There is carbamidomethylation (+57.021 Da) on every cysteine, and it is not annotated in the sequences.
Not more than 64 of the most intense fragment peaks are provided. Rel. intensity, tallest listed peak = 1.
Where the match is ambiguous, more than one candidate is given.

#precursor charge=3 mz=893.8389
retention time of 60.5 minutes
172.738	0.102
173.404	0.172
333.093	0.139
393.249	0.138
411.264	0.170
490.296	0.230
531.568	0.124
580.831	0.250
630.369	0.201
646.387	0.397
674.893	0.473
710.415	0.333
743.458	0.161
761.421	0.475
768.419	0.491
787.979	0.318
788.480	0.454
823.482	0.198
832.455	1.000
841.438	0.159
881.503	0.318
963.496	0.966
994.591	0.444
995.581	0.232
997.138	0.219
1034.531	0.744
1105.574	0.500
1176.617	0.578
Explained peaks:
b4-H2O: 393.249
b4: 411.264
y4: 490.296
y6: 646.387
y7: 761.421
y8: 832.455
b8: 881.503
y9: 963.496
b9: 994.591
y10: 1034.531
y11: 1105.574
y12: 1176.617
Rank 1: IIPSLIDEIPILSVAAAMADGVTTIR
ID confidence: probable
Not ruled out: none close
PTMs: none
Molecular formula: C120H207N29O37S
Mass error: +0.8 ppm
Backbone bonds with an ion: 11 of 25
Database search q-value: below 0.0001
Protein: 3-phosphoshikimate 1-carboxyvinyltransferase (aroA1, A0A0D8FSU7)
Residues: 306-331
Taxon: Ferrimicrobium acidiphilum
Stretches of unproven order: I1-S4, L5-E8, P10-V14, G21-V22, T23-R26

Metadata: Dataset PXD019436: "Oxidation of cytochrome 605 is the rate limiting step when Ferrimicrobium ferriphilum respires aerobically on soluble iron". This sample is of Ferrimicrobium acidiphilum DSM 19497 origin. Experimental condition: strain: DSM 19497; material: cells. The digest was prepared with trypsin. Instrument used: Orbitrap Fusion. Fragmentation used: HCD.